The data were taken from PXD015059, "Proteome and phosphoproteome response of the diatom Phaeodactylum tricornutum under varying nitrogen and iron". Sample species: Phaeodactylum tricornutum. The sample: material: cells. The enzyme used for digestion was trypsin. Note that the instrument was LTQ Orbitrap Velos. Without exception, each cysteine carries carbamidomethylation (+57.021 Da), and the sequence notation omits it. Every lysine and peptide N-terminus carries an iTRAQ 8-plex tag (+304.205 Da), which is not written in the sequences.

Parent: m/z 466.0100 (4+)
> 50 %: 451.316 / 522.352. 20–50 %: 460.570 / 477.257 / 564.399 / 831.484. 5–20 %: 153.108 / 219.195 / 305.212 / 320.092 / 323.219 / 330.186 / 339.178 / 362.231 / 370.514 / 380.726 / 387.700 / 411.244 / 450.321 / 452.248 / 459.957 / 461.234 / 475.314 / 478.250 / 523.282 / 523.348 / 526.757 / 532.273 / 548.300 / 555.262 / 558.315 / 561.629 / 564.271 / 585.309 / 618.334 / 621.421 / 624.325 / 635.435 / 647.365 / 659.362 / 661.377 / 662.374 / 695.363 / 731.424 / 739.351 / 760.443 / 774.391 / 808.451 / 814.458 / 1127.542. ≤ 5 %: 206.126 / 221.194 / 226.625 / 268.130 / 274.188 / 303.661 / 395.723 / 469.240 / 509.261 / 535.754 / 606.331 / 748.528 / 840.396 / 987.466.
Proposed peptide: M(ox)ATAIM(ox)DGLVAK, 90%
Modifications: oxidation on M1 and oxidation on M6
Precursor error: -10.8 ppm
Protein: Pyrroline-5-carboxylate reductase (PHATRDRAFT_25379, B7FSS9)
Protein positions: 23-34
Protein's organism: Phaeodactylum tricornutum
Residues whose order the peaks leave open: M6-G8
Labelled peaks:
mz,ion
451.316,y(1)
522.352,y(2)
621.421,y(3)
452.248,b(1)
523.282,b(2)
624.325,b(3)
695.363,b(4)
808.451,b(5)
1127.542,b(8)
320.092,internal M(ox)DG
305.212,whole tag